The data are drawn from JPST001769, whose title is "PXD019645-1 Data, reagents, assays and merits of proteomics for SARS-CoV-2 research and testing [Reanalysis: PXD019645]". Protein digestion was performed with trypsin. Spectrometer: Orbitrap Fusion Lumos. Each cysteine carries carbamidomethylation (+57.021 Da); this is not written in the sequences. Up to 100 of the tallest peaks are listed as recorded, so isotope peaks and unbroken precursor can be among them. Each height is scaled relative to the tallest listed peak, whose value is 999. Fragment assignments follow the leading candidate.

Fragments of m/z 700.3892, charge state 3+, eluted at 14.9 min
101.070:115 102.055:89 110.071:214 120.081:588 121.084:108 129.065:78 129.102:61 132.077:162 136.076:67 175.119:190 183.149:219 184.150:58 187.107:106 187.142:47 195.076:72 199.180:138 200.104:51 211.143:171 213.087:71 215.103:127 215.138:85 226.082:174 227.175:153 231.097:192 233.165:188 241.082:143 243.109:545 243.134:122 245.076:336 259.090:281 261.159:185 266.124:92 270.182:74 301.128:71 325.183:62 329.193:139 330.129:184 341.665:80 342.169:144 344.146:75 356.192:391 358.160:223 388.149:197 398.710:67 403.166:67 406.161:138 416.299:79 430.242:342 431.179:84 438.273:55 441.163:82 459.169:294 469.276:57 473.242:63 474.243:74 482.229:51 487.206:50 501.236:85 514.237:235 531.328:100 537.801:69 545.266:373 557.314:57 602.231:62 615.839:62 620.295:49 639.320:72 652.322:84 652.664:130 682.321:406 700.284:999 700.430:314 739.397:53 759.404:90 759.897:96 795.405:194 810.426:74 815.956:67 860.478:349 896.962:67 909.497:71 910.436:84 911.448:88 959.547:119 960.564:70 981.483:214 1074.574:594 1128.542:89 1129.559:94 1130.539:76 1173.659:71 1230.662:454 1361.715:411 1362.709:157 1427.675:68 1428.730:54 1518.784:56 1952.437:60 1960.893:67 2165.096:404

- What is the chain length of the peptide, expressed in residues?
  19 amino acid residues.

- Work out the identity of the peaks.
  175.119: y1 | 416.299: y3 | 531.328: y4 | 860.478: y7 | 959.547: y8 | 1074.574: y9 | 537.801: y9^2 | 1173.659: y10 | 1230.662: y11 | 615.839: y11^2 | 1361.715: y12 | 759.404: y14^2 | 815.956: y15^2 | 243.109: b2 | 356.192: b3 | 469.276: b4 | 226.082: b2-NH3 | 909.497: b9-NH3 | 270.182: internal-LGV | 358.160: internal-LED | 403.166: internal-MGVD | 101.070: imm Q | 102.055: imm E | 1362.709: y12 M+1

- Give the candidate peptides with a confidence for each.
  NQLILGVMGVDVSLEDIKR
P(correct): 99%

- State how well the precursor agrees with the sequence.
  Theoretical m/z = 700.3892, thus error = +0.1 ppm.

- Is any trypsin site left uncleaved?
  Count: 1. Location: after K18.

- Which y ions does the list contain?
  y1, y3, y4, y7, y8, y9, y10, y11, y12, y14 and y15.